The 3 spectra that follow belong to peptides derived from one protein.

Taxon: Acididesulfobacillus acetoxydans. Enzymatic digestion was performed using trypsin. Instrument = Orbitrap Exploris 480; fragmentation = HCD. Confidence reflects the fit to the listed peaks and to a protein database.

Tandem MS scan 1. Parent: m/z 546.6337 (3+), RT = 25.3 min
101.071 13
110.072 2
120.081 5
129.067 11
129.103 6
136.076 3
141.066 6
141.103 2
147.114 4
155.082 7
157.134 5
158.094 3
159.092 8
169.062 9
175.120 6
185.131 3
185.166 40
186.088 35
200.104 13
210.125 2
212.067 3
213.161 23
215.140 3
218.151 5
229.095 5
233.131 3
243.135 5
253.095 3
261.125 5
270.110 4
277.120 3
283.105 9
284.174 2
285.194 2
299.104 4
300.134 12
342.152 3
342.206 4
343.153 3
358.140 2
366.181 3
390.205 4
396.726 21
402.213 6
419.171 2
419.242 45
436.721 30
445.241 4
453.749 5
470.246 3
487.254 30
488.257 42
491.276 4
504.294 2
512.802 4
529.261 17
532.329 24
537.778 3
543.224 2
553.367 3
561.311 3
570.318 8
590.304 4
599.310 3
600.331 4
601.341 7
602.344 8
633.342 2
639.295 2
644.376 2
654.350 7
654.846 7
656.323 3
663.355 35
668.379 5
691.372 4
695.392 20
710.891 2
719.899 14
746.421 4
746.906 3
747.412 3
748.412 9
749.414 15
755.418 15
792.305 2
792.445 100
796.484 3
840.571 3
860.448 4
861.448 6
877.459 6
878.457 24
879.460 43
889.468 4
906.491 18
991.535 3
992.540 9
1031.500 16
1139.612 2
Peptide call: GAALWDEVKDRLHK
Chance of being right: 99%
Alternative assignments: none found
Identified fragments: 101.071 = a2, 110.072 = imm H, 129.067 = b2, 129.103 = y1-H2O, 147.114 = y1, 159.092 = imm W, 200.104 = b3, 284.174 = y2, 512.802 = y8^2+, 561.311 = y9-H2O^2+, 570.318 = y9^2+, 654.350 = y10-H2O^2+, 654.846 = y10-NH3^2+, 663.355 = y10^2+, 710.891 = y11-H2O^2+, 719.899 = y11^2+, 746.906 = y12-NH3^2+, 747.412 = y12-NH3^2+ 13C, 755.418 = y12^2+, 796.484 = y6
Looks chimeric with: ANNPYLPFR, charge 2, m/z 546.29; its peaks: 175.120 = y1, 186.088 = b2, 300.134 = b3, 419.242 = y3, 532.329 = y4, 695.392 = y5, 792.445 = y6, 906.491 = y7

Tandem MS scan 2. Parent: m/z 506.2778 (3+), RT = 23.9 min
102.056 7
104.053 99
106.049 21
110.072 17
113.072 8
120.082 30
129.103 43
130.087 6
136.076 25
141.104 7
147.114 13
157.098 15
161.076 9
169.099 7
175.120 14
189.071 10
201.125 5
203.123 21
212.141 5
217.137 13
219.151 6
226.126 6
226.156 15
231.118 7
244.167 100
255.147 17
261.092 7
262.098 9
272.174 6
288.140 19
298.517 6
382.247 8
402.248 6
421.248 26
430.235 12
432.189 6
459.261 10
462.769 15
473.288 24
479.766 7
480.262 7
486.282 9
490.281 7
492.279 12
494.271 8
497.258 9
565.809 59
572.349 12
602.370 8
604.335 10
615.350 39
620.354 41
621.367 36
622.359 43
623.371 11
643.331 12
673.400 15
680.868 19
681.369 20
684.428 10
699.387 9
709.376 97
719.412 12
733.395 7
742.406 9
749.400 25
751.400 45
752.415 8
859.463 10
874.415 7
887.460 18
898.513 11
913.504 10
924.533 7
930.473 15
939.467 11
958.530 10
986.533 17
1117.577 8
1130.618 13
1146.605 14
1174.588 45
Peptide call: VGMVFQRPNPFPK
Chance of being right: 99%
Alternative assignments: none found
Identified fragments: 104.053 = imm M, 120.082 = imm F, 129.103 = a2, 130.087 = y1-NH3, 147.114 = y1, 157.098 = b2, 226.156 = y2-H2O, 244.167 = y2, 288.140 = b3, 492.279 = y8^2+, 565.809 = y9^2+, 615.350 = y10^2+, 680.868 = y11^2+, 681.369 = y11^2+ 13C, 699.387 = y6, 709.376 = y12^2+, 1130.618 = y9
Looks chimeric with: AGMEFANRL, charge 2, m/z 504.75; its peaks: 402.248 = y3, 473.288 = y4, 620.354 = y5, 749.400 = y6

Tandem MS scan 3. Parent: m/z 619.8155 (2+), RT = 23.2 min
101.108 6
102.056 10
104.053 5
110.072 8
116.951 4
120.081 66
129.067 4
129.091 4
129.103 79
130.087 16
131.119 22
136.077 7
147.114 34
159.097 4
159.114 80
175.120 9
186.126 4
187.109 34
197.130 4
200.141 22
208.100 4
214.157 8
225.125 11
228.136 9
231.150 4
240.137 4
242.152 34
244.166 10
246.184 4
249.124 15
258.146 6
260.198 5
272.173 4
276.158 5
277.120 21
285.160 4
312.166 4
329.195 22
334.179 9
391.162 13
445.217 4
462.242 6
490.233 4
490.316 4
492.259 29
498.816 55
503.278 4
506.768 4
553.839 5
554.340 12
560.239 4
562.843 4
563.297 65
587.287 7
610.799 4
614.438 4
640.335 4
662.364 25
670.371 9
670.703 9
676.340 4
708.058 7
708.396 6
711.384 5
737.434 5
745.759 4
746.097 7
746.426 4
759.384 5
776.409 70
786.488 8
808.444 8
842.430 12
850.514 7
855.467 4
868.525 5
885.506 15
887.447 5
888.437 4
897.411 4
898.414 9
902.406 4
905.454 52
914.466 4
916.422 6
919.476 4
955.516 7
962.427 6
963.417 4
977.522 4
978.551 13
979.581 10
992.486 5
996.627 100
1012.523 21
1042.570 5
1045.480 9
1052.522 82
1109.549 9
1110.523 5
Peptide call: SVFENVAYGPR
Chance of being right: 99%
Alternative assignments: none found
Identified fragments: 102.056 = imm E, 120.081 = imm F, 136.077 = imm Y, 159.114 = a2, 175.120 = y1, 187.109 = b2, 249.124 = int(FE-CO), 272.173 = y2, 277.120 = int(FE), 285.160 = int(NVA), 312.166 = y3-NH3, 329.195 = y3, 334.179 = b3, 391.162 = int(FEN), 490.233 = int(VFEN), 492.259 = y4, 560.239 = b5-NH3, 563.297 = y5, 662.364 = y6, 676.340 = b6, 759.384 = y7-NH3, 776.409 = y7, 887.447 = y8-H2O, 905.454 = y8, 1052.522 = y9

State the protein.
Phosphate import ATP-binding protein PstB (DEACI_2457, A0A8S0W3K6).

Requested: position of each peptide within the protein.
VGMVFQRPNPFPK (98-110), SVFENVAYGPR (111-121), GAALWDEVKDRLHK (141-154).

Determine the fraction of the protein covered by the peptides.
Coverage by residue: 38 of 262 (15%).